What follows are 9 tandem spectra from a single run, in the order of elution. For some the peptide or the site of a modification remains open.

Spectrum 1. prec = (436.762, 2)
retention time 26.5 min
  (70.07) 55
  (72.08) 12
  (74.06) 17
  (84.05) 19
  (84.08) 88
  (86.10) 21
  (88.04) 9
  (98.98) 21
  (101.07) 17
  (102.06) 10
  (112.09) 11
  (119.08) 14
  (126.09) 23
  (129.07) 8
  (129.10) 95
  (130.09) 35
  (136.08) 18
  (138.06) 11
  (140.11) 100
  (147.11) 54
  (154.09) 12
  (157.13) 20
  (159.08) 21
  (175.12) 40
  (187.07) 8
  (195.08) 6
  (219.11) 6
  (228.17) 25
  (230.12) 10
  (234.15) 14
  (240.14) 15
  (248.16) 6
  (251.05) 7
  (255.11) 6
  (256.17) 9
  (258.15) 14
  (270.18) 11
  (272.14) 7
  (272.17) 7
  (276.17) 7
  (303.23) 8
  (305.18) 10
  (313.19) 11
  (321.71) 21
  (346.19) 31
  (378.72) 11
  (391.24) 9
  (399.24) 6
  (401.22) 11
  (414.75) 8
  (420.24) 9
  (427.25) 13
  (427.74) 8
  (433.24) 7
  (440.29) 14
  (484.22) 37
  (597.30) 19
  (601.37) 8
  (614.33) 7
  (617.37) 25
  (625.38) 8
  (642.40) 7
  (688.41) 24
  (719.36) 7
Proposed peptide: K(prop)AK(prop)QASK
Confidence: 0.80
Next best: (prop)-KAK(prop)QASK [0.10]
Localization is not certain.
Protein match: Large ribosomal subunit protein eL24 (RPL24, P83731)
Marked peaks under the best match: 147.11 = y1; 234.15 = y2; 305.18 = y3; 433.24 = y4; 617.37 = y5; 688.41 = y6; 256.17 = b2; 440.29 = b3; 129.10 = y1-18; 130.09 = y1-17; 276.17 = b4-17^2+; 157.13 = a1; 228.17 = a2; 84.05 = imm. Q-17; 84.08 = imm. K-17; 101.07 = imm. Q

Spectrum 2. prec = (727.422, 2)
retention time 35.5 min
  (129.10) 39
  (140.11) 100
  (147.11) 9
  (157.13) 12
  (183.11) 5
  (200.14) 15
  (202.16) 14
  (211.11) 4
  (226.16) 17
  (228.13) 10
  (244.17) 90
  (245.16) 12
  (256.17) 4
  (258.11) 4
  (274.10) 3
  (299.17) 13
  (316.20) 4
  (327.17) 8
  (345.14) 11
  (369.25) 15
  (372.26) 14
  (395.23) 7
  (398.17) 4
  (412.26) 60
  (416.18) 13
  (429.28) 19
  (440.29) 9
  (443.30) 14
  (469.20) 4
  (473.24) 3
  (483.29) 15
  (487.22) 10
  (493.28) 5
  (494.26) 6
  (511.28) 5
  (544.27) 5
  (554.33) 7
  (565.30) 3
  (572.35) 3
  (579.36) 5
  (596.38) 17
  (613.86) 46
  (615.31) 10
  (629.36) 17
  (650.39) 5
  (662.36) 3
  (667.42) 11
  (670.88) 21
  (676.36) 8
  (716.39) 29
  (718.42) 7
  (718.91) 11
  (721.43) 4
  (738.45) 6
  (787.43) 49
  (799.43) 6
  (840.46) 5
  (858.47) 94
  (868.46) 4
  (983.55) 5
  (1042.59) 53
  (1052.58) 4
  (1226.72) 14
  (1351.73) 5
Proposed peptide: LNK(prop)K(prop)AASGEAKPK
Confidence: 0.90
Next best: -
Calculated monoisotopic mass: 1452.8300 Da
Explained intensity: 74%
Bonds covered: 12 of 12
Residues whose order the peaks leave open: none
Marked peaks: 147.11 = y1; 244.17 = y2; 372.26 = y3; 443.30 = y4; 572.35 = y5; 629.36 = y6; 716.39 = y7; 787.43 = y8; 858.47 = y9; 1042.59 = y10; 1226.72 = y11; 613.86 = y11^2+; 670.88 = y12^2+; 228.13 = b2; 412.26 = b3; 596.38 = b4; 667.42 = b5; 738.45 = b6; 129.10 = y1-18; 226.16 = y2-18; 554.33 = y5-18; 840.46 = y9-18; 662.36 = y12-17^2+; 211.11 = b2-17; 395.23 = b3-17; 579.36 = b4-17; 650.39 = b5-17; 721.43 = b6-17; 200.14 = a2; 718.42 = parent-18^2+; 718.91 = parent-17^2+; 256.17 = int K(prop)A; 258.11 = int GEA; 274.10 = int SGE; 299.17 = int NK(prop); 345.14 = int ASGE; 369.25 = int K(prop)K(prop); 440.29 = int K(prop)K(prop)A; 483.29 = int NK(prop)K(prop)

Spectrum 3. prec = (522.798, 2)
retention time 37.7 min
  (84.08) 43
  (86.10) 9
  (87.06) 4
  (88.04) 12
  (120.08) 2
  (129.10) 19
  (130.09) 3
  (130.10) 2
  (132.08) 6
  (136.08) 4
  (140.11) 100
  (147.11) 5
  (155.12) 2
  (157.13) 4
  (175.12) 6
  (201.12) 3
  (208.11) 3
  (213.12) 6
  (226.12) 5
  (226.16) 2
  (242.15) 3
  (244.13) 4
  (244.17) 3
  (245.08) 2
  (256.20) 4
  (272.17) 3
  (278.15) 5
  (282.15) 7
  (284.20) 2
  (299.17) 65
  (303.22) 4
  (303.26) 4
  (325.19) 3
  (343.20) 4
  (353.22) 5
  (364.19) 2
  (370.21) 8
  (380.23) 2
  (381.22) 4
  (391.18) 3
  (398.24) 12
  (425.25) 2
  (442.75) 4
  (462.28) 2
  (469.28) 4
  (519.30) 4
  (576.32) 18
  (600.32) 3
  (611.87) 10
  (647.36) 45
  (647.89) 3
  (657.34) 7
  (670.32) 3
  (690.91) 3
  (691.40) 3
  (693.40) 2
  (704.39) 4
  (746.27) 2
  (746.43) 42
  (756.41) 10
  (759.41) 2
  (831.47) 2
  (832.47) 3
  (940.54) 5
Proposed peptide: NK(prop)VAGGK(prop)MK
Confidence: 0.90
Next best: -
Calculated monoisotopic mass: 1043.5798 Da
Explained intensity: 51%
Bonds covered: 7 of 8
Protein match: Probable ATP-dependent RNA helicase DDX47 (DDX47, Q9H0S4)
Residues whose order the peaks leave open: N1-K2
Marked peaks: 147.11 = y1; 278.15 = y2; 462.28 = y3; 519.30 = y4; 576.32 = y5; 647.36 = y6; 746.43 = y7; 299.17 = b2; 398.24 = b3; 469.28 = b4; 129.10 = y1-18; 130.09 = y1-17; 282.15 = b2-17; 380.23 = b3-18; 381.22 = b3-17; 87.06 = a1; 370.21 = int AGGK(prop); 84.08 = imm. K-17

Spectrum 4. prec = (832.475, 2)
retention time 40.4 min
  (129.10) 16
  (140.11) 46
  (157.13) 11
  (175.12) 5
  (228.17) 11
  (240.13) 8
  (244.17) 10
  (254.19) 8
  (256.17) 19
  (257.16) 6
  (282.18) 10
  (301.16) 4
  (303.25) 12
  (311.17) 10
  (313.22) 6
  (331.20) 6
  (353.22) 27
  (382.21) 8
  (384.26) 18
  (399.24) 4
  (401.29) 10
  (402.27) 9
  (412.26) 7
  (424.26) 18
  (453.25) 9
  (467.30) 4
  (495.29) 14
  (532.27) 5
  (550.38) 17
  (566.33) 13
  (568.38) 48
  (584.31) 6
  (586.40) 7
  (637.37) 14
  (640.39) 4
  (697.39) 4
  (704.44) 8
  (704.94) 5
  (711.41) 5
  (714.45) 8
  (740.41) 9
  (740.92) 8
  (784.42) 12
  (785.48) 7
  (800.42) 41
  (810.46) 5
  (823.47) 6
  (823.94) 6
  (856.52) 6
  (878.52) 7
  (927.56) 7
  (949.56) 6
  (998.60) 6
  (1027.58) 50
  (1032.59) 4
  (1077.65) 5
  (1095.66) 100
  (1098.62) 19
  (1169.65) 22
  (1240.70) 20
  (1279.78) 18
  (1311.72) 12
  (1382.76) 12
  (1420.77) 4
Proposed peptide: K(prop)PAAAAAPGTAEKLSPK
Confidence: 0.90
Next best: -
Calculated monoisotopic mass: 1662.9305 Da
Explained intensity: 41%
Bonds covered: 9 of 16
Protein match: Serpin H1 (SERPINH1, P50454)
Residues whose order the peaks leave open: P8-L14, P16-K17
Marked peaks: 244.17 = y2; 331.20 = y3; 1027.58 = y10; 1098.62 = y11; 1169.65 = y12; 1240.70 = y13; 1311.72 = y14; 1382.76 = y15; 740.41 = y16^2+; 282.18 = b2; 353.22 = b3; 424.26 = b4; 495.29 = b5; 566.33 = b6; 637.37 = b7; 1420.77 = b15; 129.10 = y1-18; 157.13 = a1; 254.19 = a2; 467.30 = a5; 823.47 = parent-18^2+; 240.13 = int PAA; 311.17 = int PAAA; 382.21 = int PAAAA; 453.25 = int PAAAAA; 584.31 = int PGTAEK

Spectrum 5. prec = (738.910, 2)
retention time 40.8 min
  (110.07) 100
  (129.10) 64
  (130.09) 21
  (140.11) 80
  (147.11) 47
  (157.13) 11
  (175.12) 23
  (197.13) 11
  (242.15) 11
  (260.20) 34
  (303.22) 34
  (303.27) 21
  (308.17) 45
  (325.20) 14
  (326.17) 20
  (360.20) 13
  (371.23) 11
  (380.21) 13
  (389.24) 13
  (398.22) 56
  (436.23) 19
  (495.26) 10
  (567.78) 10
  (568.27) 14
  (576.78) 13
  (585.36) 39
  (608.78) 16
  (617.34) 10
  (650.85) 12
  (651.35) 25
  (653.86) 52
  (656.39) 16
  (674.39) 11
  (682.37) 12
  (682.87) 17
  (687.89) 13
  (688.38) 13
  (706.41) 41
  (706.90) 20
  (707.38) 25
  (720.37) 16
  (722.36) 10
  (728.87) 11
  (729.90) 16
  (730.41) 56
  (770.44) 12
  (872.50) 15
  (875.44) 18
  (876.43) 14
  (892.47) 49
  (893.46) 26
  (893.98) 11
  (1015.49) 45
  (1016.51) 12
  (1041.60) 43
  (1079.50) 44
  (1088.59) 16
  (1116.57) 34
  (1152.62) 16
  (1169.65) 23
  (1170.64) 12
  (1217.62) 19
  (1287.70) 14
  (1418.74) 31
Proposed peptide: IGHQSK(prop)NAPVELK
Confidence: 0.90
Next best: -
Calculated monoisotopic mass: 1475.8096 Da
Explained intensity: 52%
Bonds covered: 11 of 12
Protein match: 26S proteasome non-ATPase regulatory subunit 5 (PSMD5, Q16401)
Residues whose order the peaks leave open: S5-K6
Marked peaks: 147.11 = y1; 260.20 = y2; 389.24 = y3; 585.36 = y5; 656.39 = y6; 770.44 = y7; 1041.60 = y9; 1169.65 = y10; 653.86 = y11^2+; 682.37 = y12^2+; 308.17 = b3; 436.23 = b4; 707.38 = b6; 892.47 = b8; 495.26 = b9^2+; 1088.59 = b10; 1217.62 = b11; 129.10 = y1-18; 130.09 = y1-17; 371.23 = y3-18; 1152.62 = y10-17; 875.44 = b8-17; 729.90 = parent-18^2+; 730.41 = parent-17^2+; 197.13 = int PV; 326.17 = int PVE; 110.07 = imm. H; 682.87 = y12^2+ iso1

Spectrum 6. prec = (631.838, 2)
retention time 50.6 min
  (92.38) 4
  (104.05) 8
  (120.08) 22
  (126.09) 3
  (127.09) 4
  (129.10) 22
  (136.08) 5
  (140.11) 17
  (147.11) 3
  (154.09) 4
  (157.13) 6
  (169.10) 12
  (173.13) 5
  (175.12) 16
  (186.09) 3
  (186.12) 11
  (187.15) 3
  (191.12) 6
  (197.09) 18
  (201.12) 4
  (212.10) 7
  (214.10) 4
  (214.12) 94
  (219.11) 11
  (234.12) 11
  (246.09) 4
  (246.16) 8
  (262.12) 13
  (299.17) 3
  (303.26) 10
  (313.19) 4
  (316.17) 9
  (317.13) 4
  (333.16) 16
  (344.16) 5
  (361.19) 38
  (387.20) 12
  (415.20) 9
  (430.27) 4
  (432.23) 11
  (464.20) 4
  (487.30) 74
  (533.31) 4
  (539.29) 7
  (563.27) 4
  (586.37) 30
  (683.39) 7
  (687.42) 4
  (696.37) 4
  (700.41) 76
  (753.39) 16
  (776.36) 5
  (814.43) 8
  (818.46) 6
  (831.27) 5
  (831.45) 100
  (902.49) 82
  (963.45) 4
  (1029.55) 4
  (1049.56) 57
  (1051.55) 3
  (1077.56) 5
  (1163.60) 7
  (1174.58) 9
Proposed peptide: VNFAMNVGK(prop)AR
Confidence: 0.90
Next best: -
Calculated monoisotopic mass: 1261.6601 Da
Explained intensity: 78%
Bonds covered: 10 of 10
Protein match: Pyruvate kinase PKM (PKM, P14618)
Residues whose order the peaks leave open: none
Marked peaks: 175.12 = y1; 246.16 = y2; 430.27 = y3; 487.30 = y4; 586.37 = y5; 700.41 = y6; 831.45 = y7; 902.49 = y8; 1049.56 = y9; 1163.60 = y10; 214.12 = b2; 361.19 = b3; 432.23 = b4; 563.27 = b5; 683.39 = y6-17; 814.43 = y7-17; 197.09 = b2-17; 344.16 = b3-17; 415.20 = b4-17; 186.12 = a2; 191.12 = int FA-28; 219.11 = int FA; 234.12 = int NF-28; 246.09 = int MN; 262.12 = int NF; 313.19 = int GK(prop)A; 317.13 = int AMN; 333.16 = int NFA; 464.20 = int NFAM; 104.05 = imm. M; 120.08 = imm. F

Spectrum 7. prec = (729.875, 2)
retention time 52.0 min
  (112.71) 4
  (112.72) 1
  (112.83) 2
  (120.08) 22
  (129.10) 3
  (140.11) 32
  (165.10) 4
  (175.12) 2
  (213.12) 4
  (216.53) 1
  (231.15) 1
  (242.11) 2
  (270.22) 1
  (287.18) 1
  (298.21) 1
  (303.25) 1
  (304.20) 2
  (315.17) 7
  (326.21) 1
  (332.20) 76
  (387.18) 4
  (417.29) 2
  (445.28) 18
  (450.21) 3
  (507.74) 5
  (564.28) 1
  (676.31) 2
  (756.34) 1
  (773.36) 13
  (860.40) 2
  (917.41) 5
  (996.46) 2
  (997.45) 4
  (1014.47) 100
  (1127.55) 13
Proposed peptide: FK(prop)IPGSPPESMGR
Confidence: 0.90
Next best: -
Calculated monoisotopic mass: 1457.7337 Da
Explained intensity: 84%
Bonds covered: 8 of 12
Protein match: Rab GDP dissociation inhibitor beta (GDI2, P50395)
Residues whose order the peaks leave open: F1-K2, P8-E9, S10-G12
Marked peaks: 175.12 = y1; 450.21 = y4; 676.31 = y6; 773.36 = y7; 387.18 = y7^2+; 860.40 = y8; 917.41 = y9; 1014.47 = y10; 507.74 = y10^2+; 1127.55 = y11; 564.28 = y11^2+; 332.20 = b2; 445.28 = b3; 756.34 = y7-17; 996.46 = y10-18; 997.45 = y10-17; 315.17 = b2-17; 304.20 = a2; 417.29 = a3; 242.11 = int PGS; 270.22 = int K(prop)I-28; 298.21 = int K(prop)I; 120.08 = imm. F

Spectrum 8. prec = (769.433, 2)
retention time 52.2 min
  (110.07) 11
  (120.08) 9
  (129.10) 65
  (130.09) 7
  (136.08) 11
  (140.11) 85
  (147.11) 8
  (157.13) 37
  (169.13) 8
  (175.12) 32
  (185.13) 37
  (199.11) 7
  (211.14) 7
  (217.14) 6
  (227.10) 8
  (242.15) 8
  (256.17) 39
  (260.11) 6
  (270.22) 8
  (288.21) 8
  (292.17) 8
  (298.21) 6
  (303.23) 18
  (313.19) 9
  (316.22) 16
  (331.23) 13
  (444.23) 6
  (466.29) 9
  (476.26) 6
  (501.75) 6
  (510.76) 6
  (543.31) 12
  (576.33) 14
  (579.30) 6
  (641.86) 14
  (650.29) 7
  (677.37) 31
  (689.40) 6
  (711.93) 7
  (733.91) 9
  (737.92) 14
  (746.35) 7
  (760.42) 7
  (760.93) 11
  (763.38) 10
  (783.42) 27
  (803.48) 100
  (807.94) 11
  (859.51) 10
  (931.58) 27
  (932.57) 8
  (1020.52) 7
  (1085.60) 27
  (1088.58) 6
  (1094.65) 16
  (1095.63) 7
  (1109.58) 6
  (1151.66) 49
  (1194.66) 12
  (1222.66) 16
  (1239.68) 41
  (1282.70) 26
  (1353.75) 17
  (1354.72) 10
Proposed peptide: ALAMGYKPK(prop)AYLR
Confidence: 0.80
Next best: -
Marked peaks: 175.12 = y1; 288.21 = y2; 803.48 = y6; 931.58 = y7; 466.29 = y7^2+; 1094.65 = y8; 1151.66 = y9; 576.33 = y9^2+; 1282.70 = y10; 641.86 = y10^2+; 1353.75 = y11; 677.37 = y11^2+; 733.91 = y12^2+; 185.13 = b2; 256.17 = b3; 444.23 = b5; 689.40 = y5-17; 157.13 = a2; 760.42 = parent-18^2+; 760.93 = parent-17^2+; 260.11 = int AMG; 292.17 = int YK; 136.08 = imm. Y

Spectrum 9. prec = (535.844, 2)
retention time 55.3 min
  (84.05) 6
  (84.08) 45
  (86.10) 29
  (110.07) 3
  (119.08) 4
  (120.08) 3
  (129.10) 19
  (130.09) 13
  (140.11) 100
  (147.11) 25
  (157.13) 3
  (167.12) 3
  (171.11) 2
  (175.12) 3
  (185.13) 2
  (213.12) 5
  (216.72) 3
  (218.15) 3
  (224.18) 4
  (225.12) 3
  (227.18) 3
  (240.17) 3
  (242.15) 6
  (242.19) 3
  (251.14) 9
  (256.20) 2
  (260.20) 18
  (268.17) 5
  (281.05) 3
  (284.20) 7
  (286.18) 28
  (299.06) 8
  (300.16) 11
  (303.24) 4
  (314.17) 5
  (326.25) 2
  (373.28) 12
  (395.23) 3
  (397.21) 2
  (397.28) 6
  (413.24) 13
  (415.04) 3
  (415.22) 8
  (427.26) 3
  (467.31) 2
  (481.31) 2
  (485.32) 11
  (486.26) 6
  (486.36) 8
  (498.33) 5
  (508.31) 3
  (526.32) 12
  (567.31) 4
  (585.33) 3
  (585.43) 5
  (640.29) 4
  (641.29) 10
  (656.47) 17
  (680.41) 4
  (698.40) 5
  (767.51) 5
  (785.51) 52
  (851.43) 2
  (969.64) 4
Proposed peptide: TK(prop)EAVLLLK
Confidence: 0.90
Next best: -
Calculated monoisotopic mass: 1069.6747 Da
Explained intensity: 64%
Bonds covered: 8 of 8
Protein match: Large ribosomal subunit protein uL4 (RPL4, P36578)
Residues whose order the peaks leave open: none
Marked peaks: 147.11 = y1; 260.20 = y2; 373.28 = y3; 486.36 = y4; 585.43 = y5; 656.47 = y6; 785.51 = y7; 969.64 = y8; 485.32 = y8^2+; 286.18 = b2; 415.22 = b3; 486.26 = b4; 585.33 = b5; 698.40 = b6; 129.10 = y1-18; 130.09 = y1-17; 242.19 = y2-18; 767.51 = y7-18; 268.17 = b2-18; 397.21 = b3-18; 567.31 = b5-18; 680.41 = b6-18; 171.11 = int AV; 227.18 = int LL; 284.20 = int AVL; 300.16 = int EAV; 314.17 = int K(prop)E; 326.25 = int VLL; 397.28 = int AVLL; 413.24 = int EAVL; 84.05 = imm. E-18; 84.08 = imm. K-17; 86.10 = imm. L/I

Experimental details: The sample is from Homo sapiens. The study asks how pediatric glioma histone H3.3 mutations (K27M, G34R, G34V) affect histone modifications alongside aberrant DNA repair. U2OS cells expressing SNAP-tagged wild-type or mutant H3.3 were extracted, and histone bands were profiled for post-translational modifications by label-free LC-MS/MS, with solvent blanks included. Experimental condition: strain: U2OS; material: cells (histone gel bands from total extract). The proteins were cleaved with trypsin. Which instrument and fragmentation? Q Exactive HF and HCD.